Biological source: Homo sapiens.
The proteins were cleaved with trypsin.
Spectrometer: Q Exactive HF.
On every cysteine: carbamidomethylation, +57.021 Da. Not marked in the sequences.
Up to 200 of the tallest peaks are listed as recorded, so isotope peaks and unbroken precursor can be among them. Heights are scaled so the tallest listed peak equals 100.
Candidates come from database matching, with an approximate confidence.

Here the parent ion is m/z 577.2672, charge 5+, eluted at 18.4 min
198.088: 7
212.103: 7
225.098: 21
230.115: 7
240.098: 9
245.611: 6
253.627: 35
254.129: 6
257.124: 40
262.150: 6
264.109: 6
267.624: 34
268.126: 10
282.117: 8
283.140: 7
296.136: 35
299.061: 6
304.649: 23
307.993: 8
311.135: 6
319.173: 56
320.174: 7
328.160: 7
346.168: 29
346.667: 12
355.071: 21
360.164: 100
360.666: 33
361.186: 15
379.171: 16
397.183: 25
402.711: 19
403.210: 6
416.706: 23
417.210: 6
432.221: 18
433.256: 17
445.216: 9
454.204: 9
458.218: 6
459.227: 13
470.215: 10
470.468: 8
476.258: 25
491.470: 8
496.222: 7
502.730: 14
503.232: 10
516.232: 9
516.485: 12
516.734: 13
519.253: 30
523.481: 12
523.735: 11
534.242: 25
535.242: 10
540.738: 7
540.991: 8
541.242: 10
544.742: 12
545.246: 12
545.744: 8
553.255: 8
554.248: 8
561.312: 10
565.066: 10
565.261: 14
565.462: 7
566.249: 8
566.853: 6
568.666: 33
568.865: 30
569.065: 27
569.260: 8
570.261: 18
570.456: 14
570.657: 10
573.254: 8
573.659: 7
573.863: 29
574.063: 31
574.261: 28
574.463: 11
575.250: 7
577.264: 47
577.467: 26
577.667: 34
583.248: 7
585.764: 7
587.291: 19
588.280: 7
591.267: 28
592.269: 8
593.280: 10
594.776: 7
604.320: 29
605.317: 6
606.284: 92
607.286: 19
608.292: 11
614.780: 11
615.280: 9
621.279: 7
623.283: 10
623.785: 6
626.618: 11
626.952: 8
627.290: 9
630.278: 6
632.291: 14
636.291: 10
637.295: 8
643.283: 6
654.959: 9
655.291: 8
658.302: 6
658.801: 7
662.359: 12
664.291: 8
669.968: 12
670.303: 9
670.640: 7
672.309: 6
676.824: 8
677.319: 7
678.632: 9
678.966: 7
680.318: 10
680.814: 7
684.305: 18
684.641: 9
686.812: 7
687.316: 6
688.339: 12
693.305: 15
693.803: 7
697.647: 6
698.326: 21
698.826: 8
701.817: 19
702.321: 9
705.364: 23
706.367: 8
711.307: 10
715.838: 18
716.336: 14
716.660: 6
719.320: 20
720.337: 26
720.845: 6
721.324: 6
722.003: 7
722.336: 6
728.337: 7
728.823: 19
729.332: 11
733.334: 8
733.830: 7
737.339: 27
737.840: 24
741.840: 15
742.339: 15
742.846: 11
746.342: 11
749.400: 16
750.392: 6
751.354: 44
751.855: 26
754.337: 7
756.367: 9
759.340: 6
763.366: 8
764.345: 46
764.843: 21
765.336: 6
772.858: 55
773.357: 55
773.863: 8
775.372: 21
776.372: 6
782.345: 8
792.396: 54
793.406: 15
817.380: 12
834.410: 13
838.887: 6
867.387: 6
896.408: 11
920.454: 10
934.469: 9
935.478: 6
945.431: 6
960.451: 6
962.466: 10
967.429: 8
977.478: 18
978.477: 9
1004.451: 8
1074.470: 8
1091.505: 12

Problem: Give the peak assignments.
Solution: 360.164 is b7²⁺, 319.173 is y3, 792.396 is y7, 577.264 is prec⁵⁺, 296.136 is b3, 577.667 is prec⁵⁺ 13C2, 267.624 is b5²⁺, 360.666 is b7²⁺ 13C, 574.063 is prec-NH3⁵⁺ 13C, 604.320 is y5, 573.863 is prec-NH3⁵⁺, 574.261 is prec-NH3⁵⁺ 13C2, 591.267 is b6, 577.467 is prec⁵⁺ 13C, 476.258 is y4, 534.242 is b5, 397.183 is b4, 705.364 is y6, 416.706 is b8²⁺, 775.372 is y7-NH3, 698.326 is y13²⁺, 719.320 is b7, 587.291 is y5-NH3, 684.305 is y20³⁺, 977.478 is y9, 379.171 is b4-H2O, 793.406 is y7 13C, 741.840 is y14²⁺, 742.339 is y14²⁺ 13C, 632.291 is b13²⁺, 502.730 is b10²⁺, 459.227 is y4-NH3, 688.339 is y6-NH3, 544.742 is b11-NH3²⁺, 545.246 is b11-NH3²⁺ 13C, 574.463 is prec-NH3⁵⁺ 13C3, 742.846 is y14²⁺ 13C2, 920.454 is y8, 623.283 is b13-H2O²⁺, 268.126 is b5²⁺ 13C, 503.232 is b10²⁺ 13C, 535.242 is b5 13C, 593.280 is y17³⁺, 445.216 is b9²⁺, 978.477 is y9 13C, 684.641 is y20³⁺ 13C, 516.232 is b5-H2O, 654.959 is b20³⁺, 573.254 is b6-H2O, 706.367 is y6 13C, 655.291 is b20³⁺ 13C, 282.117 is internal-GHS, 553.255 is b11²⁺, 592.269 is b6 13C, 698.826 is y13²⁺ 13C, 733.334 is y14-NH3²⁺, 1004.451 is b10, 545.744 is b11-NH3²⁺ 13C2, 230.115 is y4-NH3²⁺, 573.659 is prec-H2O⁵⁺, 320.174 is y3 13C, 722.003 is y21³⁺, 621.279 is y12-NH3²⁺, 733.830 is y14-NH3²⁺ 13C, 594.776 is b12-H2O²⁺, 838.887 is y16²⁺, 697.647 is b21³⁺, 960.451 is y9-NH3, 776.372 is y7-NH3 13C, 264.109 is internal-GHS-H2O, 262.150 is y2, 623.785 is b13-H2O²⁺ 13C, 722.336 is y21³⁺ 13C, 417.210 is b8²⁺ 13C

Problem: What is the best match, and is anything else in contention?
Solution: HGTTHGQIGDTTGHSHSGHGQSTQR[+0.9840]GSR
Probability correct: 0.90

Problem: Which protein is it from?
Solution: Filaggrin-2 (FLG2, Q5D862), residues 1617 to 1644.